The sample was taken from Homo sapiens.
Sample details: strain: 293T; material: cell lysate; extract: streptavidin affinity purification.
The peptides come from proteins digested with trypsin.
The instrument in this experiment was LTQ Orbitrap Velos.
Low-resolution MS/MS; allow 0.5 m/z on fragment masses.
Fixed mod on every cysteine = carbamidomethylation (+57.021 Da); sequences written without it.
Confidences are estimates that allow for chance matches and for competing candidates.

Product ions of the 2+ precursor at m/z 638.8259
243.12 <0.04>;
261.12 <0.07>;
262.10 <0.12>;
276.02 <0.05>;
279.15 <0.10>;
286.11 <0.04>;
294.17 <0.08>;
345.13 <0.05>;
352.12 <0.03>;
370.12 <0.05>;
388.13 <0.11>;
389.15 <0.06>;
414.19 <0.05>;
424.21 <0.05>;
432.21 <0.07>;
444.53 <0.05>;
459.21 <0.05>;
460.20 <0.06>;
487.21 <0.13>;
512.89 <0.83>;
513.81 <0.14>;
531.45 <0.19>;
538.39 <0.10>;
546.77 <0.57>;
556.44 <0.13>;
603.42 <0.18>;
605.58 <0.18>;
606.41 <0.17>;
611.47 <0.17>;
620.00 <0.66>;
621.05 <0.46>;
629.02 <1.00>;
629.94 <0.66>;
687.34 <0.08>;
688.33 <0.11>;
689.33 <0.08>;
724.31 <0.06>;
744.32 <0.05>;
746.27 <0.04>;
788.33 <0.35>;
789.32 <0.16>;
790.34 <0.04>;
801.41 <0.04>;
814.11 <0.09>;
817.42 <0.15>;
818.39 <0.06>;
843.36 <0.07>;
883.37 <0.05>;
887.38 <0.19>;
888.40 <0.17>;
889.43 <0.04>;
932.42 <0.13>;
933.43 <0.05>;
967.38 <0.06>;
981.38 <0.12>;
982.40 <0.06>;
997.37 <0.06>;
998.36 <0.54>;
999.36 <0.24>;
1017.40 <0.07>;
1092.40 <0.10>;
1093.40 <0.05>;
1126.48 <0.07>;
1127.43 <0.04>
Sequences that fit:
1. ALCDYK[Label:2H(4)]QDQK[Label:2H(4)] 0.99
Mods: a SILAC label on K6 and a SILAC label on K10
Molecular formula: C53H77[2H]8N15O19S
Theoretical neutral mass: 1275.6369 Da
Explained intensity: 28%
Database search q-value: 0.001
Precursor neutral mass: 1275.637 Da
Annotation: 261.12 -> y2-H2O+, 262.10 -> y2-NH3+, 279.15 -> y2+, 345.13 -> b3+, 432.21 -> a4+, 460.20 -> b4+, 546.77 -> y8++, 603.42 -> y9++, 817.42 -> y6+, 818.39 -> y6+ M+1, 883.37 -> b7+, 932.42 -> y7+, 933.43 -> y7+ M+1, 981.38 -> b8-NH3+, 982.40 -> b8-NH3+ M+1, 998.36 -> b8+, 999.36 -> b8+ M+1, 1092.40 -> y8+, 1093.40 -> y8+ M+1, 1126.48 -> b9+, 1127.43 -> b9+ M+1